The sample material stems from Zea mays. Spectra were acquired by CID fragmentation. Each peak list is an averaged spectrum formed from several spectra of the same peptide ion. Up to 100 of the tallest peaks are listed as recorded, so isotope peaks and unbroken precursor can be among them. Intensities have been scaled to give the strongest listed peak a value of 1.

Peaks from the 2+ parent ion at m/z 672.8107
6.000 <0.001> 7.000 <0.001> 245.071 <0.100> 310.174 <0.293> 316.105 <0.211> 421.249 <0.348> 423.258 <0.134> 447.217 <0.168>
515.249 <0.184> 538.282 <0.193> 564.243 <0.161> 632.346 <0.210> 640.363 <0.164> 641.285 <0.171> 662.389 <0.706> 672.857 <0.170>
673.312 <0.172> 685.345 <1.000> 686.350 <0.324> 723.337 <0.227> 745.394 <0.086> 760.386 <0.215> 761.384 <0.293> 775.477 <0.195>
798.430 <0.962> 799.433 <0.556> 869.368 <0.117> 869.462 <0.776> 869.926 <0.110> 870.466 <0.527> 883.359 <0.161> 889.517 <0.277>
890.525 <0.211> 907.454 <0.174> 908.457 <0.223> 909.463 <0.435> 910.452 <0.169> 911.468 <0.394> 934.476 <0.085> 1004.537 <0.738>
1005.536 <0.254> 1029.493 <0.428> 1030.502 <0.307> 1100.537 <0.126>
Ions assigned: 310.174 [y2] | 423.258 [y3] | 538.282 [y4] | 685.345 [y5] | 798.430 [y6] | 869.462 [y7] | 1029.493 [y8] | 515.249 [y8^2] | 1100.537 [y9] | 245.071 [b2] | 316.105 [b3] | 447.217 [int ALFD] | 686.350 [y5 M+1] | 799.433 [y6 M+1] | 870.466 [y7 M+1] | 1030.502 [y8 M+1]
Assignment: EDAC[Carbamidomethyl]ALFDLYK (0.99)
PTMs: carbamidomethylation on C4; Formula: C60H89N13O20S; Backbone bonds with an ion: 8 of 10